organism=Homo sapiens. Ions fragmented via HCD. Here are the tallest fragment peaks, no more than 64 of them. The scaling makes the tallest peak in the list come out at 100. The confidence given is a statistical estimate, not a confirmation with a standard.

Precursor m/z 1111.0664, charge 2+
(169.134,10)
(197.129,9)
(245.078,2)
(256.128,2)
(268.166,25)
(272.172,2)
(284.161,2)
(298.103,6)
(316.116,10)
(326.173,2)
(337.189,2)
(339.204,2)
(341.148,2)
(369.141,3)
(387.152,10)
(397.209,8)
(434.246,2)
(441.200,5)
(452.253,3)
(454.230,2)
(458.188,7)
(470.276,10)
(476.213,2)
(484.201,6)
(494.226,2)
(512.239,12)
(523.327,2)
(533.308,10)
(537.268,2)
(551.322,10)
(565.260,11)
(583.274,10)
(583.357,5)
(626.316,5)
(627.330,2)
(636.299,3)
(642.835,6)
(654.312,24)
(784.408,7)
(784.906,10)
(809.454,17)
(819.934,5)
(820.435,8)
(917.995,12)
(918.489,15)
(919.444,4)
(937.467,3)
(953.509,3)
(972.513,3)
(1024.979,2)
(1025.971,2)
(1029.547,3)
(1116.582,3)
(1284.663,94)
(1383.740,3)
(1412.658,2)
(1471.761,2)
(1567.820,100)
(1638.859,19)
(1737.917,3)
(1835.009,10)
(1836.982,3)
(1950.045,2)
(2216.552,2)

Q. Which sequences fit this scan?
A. EDAAPVAPSVPASGYPELPTPR
Reliability: 99%
Could also be: none found

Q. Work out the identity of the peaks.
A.
* 169.134 = int. PV-CO
* 197.129 = int. PV
* 245.078 = b2
* 268.166 = int. APV
* 272.172 = y2
* 284.161 = int. PSV
* 298.103 = b3-H2O
* 316.116 = b3
* 339.204 = int. AAPV
* 369.141 = b4-H2O
* 387.152 = b4
* 452.253 = int. PVAPS
* 470.276 = y4
* 476.213 = int. PASGY
* 484.201 = b5
* 551.322 = int. PVAPSV
* 565.260 = b6-H2O
* 583.274 = b6
* 583.357 = y5
* 626.316 = a7
* 636.299 = b7-H2O
* 642.835 = y12 2+
* 654.312 = b7
* 784.408 = y15 2+
* 784.906 = y15 2+ isotope
* 809.454 = y7
* 819.934 = y16 2+
* 820.435 = y16 2+ isotope
* 917.995 = y18 2+
* 918.489 = y18 2+ isotope
* 919.444 = b10-H2O
* 937.467 = b10
* 953.509 = y19 2+
* 972.513 = y8
* 1029.547 = y9
* 1116.582 = y10
* 1284.663 = y12
* 1383.740 = y13
* 1412.658 = b15
* 1567.820 = y15
* 1638.859 = y16
* 1737.917 = y17